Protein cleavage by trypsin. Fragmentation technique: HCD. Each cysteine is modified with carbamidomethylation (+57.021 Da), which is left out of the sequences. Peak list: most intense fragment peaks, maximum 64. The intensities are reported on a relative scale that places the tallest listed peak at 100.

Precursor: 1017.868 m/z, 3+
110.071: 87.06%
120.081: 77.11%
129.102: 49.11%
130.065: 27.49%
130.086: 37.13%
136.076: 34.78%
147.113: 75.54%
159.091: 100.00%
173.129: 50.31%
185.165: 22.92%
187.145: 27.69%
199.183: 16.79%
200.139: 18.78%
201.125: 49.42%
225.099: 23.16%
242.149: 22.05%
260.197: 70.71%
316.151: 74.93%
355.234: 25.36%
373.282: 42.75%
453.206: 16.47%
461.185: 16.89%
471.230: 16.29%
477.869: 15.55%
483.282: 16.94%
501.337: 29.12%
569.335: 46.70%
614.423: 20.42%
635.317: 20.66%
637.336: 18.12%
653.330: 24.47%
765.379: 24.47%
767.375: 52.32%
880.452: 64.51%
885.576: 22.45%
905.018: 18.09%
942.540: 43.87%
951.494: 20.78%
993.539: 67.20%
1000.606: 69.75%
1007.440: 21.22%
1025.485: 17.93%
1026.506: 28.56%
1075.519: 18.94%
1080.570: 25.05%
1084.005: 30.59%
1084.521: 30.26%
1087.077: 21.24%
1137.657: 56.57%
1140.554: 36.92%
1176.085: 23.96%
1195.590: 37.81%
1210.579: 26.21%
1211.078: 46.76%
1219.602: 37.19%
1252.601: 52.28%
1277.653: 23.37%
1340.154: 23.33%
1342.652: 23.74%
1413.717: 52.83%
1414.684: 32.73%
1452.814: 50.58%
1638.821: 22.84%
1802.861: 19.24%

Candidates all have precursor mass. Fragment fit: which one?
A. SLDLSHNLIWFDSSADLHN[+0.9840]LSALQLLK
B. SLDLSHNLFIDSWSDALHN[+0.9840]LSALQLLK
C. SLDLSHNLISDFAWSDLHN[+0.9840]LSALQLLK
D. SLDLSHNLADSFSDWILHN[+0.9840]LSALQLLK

Answer C: SLDLSHNLISDFAWSDLHN[+0.9840]LSALQLLK.

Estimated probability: 0.99
Peaks accounted for:
147.113,y1
260.197,y2
373.282,y3
187.145,y3²⁺
501.337,y4
614.423,y5
885.576,y8
1000.606,y9
1137.657,y10
569.335,y10²⁺
1452.814,y13
201.125,b2
316.151,b3
653.330,b6
767.375,b7
880.452,b8
993.539,b9
1080.570,b10
1195.590,b11
1342.652,b12
1413.717,b13
1026.506,b18²⁺
1084.005,b19²⁺
1140.554,b20²⁺
1219.602,b22²⁺
1340.154,b24²⁺
129.102,y1-H2O
130.086,y1-NH3
635.317,b6-H2O
1210.579,b22-H2O²⁺
1211.078,b22-NH3²⁺
173.129,a2
225.099,internal SH
242.149,internal LQ
355.234,internal LQL
110.071,imm. H
120.081,imm. F
159.091,imm. W